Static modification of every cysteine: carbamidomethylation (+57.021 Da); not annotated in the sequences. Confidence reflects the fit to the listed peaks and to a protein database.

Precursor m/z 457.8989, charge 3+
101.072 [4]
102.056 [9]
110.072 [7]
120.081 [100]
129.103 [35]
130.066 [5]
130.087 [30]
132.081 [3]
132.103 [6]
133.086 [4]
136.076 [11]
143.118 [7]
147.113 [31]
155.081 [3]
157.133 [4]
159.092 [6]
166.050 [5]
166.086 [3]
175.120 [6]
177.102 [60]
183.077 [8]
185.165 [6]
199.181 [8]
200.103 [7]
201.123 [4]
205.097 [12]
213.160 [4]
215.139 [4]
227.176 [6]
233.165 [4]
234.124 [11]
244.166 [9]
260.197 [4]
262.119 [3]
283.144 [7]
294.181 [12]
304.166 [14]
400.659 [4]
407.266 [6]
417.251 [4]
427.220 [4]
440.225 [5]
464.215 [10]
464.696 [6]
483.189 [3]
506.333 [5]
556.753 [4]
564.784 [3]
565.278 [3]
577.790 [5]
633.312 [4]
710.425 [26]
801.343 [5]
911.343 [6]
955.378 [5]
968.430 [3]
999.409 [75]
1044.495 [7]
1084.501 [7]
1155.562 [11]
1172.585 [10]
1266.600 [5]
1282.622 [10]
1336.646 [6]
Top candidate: KKEM(ox)MWDFLK
P(correct): 0.50
Not ruled out: KKEMM(ox)WDFLK (prob. 0.40)
Same sequence; the site is what is uncertain.
Neutral mass: 1370.675 Da
Fragment matches (first sequence): 147.113 (y1) | 260.197 (y2) | 407.266 (y3) | 129.103 (b2²⁺) | 556.753 (b8²⁺) | 130.087 (y1-NH3) | 968.430 (y7-H2O) | 102.056 (imm E) | 120.081 (imm F) | 159.092 (imm W)

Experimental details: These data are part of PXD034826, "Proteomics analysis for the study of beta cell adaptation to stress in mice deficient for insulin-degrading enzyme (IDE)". This sample is of Mus musculus origin. Recorded for this sample: strain: NOD; material: pancreatic islets. Proteins were subjected to digestion with trypsin. The instrument in this experiment was timsTOF. The software merged each recognised isotope cluster into one peak at charge 1.